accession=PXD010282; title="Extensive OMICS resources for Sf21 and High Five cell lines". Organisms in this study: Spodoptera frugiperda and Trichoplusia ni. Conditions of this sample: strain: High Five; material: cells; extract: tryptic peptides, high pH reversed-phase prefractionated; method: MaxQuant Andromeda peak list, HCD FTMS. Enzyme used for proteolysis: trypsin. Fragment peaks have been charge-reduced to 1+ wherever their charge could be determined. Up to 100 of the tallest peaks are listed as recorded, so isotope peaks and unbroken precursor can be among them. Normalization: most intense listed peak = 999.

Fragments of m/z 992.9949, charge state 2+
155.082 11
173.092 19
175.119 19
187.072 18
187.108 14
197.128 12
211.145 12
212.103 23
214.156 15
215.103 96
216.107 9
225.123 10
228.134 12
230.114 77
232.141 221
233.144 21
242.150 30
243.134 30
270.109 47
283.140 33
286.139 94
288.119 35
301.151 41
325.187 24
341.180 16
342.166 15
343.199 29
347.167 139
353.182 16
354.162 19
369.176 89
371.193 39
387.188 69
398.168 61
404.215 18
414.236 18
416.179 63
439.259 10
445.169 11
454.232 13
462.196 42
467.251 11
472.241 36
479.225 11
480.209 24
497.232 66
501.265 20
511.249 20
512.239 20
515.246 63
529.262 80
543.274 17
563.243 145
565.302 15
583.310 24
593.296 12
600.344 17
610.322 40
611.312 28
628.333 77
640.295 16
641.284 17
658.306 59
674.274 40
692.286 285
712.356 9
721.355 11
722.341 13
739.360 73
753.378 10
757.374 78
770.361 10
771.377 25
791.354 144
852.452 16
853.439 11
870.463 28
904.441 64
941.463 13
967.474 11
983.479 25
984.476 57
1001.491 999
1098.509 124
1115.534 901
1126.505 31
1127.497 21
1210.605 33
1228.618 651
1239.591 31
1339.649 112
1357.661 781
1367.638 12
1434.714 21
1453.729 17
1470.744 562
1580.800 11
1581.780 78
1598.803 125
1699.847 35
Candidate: VDATQLEINPLVETDDGR
Certainty: 0.99
Modified residues: none
Monoisotopic mass: 1983.9749 Da
Mass error: +0.2 ppm
Matched intensity: 91%
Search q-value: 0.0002
Observed mass: 1983.975 Da
Residues whose order the peaks leave open: V1-D2
Peaks accounted for: 155.082 -> internal AT-H2O, 173.092 -> internal AT, 175.119 -> y1, 187.072 -> internal DA, 187.108 -> a2, 211.145 -> internal PL, 212.103 -> internal NP, 214.156 -> internal QL-CO, 215.103 -> b2, 216.107 -> b2 isotope, 225.123 -> internal LE-H2O, 228.134 -> internal IN, 230.114 -> internal TQ, 232.141 -> y2, 233.144 -> y2 isotope, 242.150 -> internal QL, 243.134 -> internal LE, 270.109 -> internal DAT-H2O, 283.140 -> internal ATQ-H2O, 286.139 -> b3, 288.119 -> internal DAT, 301.151 -> internal ATQ, 325.187 -> internal INP, 343.199 -> internal TQL, 347.167 -> y3, 353.182 -> internal QLE-H2O, 369.176 -> b4-H2O, 371.193 -> internal QLE, 387.188 -> b4, 414.236 -> internal ATQL, 416.179 -> internal DATQ, 439.259 -> internal PLVE, 445.169 -> y4-NH3, 454.232 -> internal EINP, 462.196 -> y4, 472.241 -> internal TQLE, 497.232 -> b5-H2O, 515.246 -> b5, 563.243 -> y5, 610.322 -> b6-H2O, 628.333 -> b6, 674.274 -> y6-H2O, 692.286 -> y6, 739.360 -> b7-H2O, 757.374 -> b7, 791.354 -> y7, 852.452 -> b8-H2O, 853.439 -> b8-NH3, 870.463 -> b8, 904.441 -> y8, 967.474 -> b9-NH3, 983.479 -> y9-H2O, 984.476 -> parent-NH3 2+, 1001.491 -> y9, 1098.509 -> y10-NH3, 1115.534 -> y10, 1210.605 -> y11-H2O, 1228.618 -> y11, 1339.649 -> y12-H2O, 1357.661 -> y12, 1453.729 -> y13-NH3, 1470.744 -> y13, 1580.800 -> y14-H2O, 1581.780 -> y14-NH3, 1598.803 -> y14, 1699.847 -> y15